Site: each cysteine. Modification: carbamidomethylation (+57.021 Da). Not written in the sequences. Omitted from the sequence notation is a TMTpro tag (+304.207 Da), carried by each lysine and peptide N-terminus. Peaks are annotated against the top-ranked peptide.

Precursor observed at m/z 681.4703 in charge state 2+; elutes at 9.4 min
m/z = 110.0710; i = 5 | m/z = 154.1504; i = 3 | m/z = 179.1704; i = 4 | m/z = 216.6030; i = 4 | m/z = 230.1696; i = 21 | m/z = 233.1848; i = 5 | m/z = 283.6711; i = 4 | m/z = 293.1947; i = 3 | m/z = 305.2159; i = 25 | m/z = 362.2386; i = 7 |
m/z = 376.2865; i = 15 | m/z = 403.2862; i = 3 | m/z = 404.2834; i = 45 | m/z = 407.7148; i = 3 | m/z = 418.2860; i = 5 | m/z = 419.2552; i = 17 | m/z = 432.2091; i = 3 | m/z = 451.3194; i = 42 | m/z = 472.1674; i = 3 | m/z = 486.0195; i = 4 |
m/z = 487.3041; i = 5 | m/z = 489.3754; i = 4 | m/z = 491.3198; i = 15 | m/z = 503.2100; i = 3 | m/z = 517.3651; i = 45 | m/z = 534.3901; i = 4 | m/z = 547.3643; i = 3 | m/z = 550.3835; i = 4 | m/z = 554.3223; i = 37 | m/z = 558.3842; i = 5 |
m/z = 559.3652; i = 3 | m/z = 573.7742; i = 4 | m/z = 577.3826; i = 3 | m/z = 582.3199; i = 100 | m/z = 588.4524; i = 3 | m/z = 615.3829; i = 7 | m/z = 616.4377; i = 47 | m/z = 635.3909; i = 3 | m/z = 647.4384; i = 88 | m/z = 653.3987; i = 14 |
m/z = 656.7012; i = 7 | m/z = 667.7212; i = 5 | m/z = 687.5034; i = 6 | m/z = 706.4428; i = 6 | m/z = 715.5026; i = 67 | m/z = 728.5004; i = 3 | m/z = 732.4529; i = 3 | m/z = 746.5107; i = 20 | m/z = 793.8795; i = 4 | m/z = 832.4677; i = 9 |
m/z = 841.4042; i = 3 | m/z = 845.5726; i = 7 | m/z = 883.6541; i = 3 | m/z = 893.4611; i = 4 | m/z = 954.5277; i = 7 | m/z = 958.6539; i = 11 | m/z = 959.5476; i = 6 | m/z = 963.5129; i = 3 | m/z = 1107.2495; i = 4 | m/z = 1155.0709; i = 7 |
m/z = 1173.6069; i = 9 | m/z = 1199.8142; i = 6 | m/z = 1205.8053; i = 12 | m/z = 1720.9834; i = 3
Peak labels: 305.2159 tag ion; 376.2865 a1; 404.2834 b1; 451.3194 y1; 489.3754 a2; 517.3651 b2; 550.3835 y2; 616.4377 b3; 647.4384 y3; 687.5034 a4; 715.5026 b4; 728.5004 y4-H2O; 746.5107 y4; 845.5726 y5; 958.6539 y6
Matches:
  VLVVPVK (prob. 0.99)
PTMs: only the fixed ones
Molecular formula: C53[13C]14H118N10[15N]4O14
Bonds covered: 6 of 6
Taxon: Homo sapiens
Cleavage: one end was not made by the enzyme
Residues whose order the peaks leave open: none

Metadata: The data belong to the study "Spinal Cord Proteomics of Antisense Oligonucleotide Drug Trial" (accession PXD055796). Source species: Homo sapiens. Recorded for this sample: run type: fraction series; material: spinal cord tissue; extract: high-pH reversed-phase peptide fraction; fraction: 43. Digestion of the proteins employed trypsin. Fragmentation: HCD; instrument: Orbitrap Astral.